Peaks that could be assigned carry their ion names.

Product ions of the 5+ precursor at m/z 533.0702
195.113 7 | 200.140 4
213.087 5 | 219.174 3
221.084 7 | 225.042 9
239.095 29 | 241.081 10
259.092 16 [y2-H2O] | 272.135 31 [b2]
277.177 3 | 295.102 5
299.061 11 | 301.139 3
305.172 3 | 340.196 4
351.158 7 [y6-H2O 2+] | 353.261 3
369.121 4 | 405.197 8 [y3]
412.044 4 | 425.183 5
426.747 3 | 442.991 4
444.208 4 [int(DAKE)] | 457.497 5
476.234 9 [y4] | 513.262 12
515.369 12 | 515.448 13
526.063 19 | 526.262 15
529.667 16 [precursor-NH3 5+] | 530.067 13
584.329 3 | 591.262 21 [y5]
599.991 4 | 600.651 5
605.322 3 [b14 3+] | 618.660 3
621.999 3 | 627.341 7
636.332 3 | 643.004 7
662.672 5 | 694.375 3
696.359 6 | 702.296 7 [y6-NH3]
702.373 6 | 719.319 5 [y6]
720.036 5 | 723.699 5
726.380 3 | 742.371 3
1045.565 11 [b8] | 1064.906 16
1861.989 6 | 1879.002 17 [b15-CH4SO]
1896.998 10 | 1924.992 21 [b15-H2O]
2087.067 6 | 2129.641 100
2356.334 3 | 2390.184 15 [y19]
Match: RDRRIYANM[+15.9949]FKKFAEQDAKEE [high]
Mods: oxidation on M9
Theoretical neutral mass: 2660.3129 Da
Matched intensity: 31%
Backbone bonds with an ion: 7 of 20
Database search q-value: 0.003
Organism: Homo sapiens
Order not shown by the fragments: R1-D2, R3-N8, M9-A14, K19-E21

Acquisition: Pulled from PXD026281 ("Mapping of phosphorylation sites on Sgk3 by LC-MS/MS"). Derived from Homo sapiens. Recorded for this sample: strain: HEK 293T cells (expression host); material: purified recombinant Sgk3 protein; extract: GluC digest. The peptides result from digestion with Glu-C. Instrument for these spectra: Q Exactive. Fragment m/z values are singly charged equivalents where a charge could be assigned, and as recorded otherwise.